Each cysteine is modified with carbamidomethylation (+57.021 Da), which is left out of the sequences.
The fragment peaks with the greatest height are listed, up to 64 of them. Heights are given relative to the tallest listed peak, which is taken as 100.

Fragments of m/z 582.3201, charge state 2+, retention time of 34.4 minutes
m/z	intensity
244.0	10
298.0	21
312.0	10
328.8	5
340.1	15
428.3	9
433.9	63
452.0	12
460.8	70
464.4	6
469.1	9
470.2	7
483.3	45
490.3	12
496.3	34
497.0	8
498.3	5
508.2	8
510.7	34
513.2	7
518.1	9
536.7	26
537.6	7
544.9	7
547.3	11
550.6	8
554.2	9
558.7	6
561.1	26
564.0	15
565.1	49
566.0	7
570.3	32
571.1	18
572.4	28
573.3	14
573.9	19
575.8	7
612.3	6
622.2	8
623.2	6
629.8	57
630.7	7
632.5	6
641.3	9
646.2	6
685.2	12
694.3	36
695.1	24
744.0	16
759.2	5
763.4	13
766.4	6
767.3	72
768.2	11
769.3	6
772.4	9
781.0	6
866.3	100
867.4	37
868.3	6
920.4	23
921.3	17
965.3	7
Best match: TPVPFGGPHVR (confidence 99%)
Elemental formula: C54H82N16O13; Calculated mass: 1162.6247 Da; Error: +0.8 ppm; Bonds covered: 5 of 10; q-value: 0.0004; Observed mass: 1162.626 Da; Stretches of unproven order: T1-P2, P4-F5, P8-R11
Peaks accounted for:
244.0	10	n/a
298.0	21	b3
312.0	10	n/a
328.8	5	n/a
340.1	15	n/a
428.3	9	n/a
433.9	63	y8 2+
452.0	12	n/a
460.8	70	n/a
464.4	6	n/a
469.1	9	n/a
470.2	7	n/a
483.3	45	y9 2+
490.3	12	y4-H2O
496.3	34	n/a
497.0	8	n/a
498.3	5	n/a
508.2	8	y4
510.7	34	n/a
513.2	7	n/a
518.1	9	n/a
536.7	26	n/a
537.6	7	n/a
544.9	7	n/a
547.3	11	n/a
550.6	8	n/a
554.2	9	n/a
558.7	6	n/a
561.1	26	n/a
564.0	15	n/a
565.1	49	y5
566.0	7	y5 13C
570.3	32	n/a
571.1	18	n/a
572.4	28	n/a
573.3	14	n/a
573.9	19	n/a
575.8	7	n/a
612.3	6	n/a
622.2	8	y6
623.2	6	n/a
629.8	57	n/a
630.7	7	n/a
632.5	6	n/a
641.3	9	n/a
646.2	6	n/a
685.2	12	n/a
694.3	36	n/a
695.1	24	n/a
744.0	16	n/a
759.2	5	n/a
763.4	13	n/a
766.4	6	n/a
767.3	72	n/a
768.2	11	n/a
769.3	6	n/a
772.4	9	n/a
781.0	6	n/a
866.3	100	y8
867.4	37	y8 13C
868.3	6	n/a
920.4	23	n/a
921.3	17	n/a
965.3	7	y9

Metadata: The proteins were cleaved with trypsin. Note that fragmentation was by CID. Fragments were measured at unit resolution, so match them within 0.5 m/z.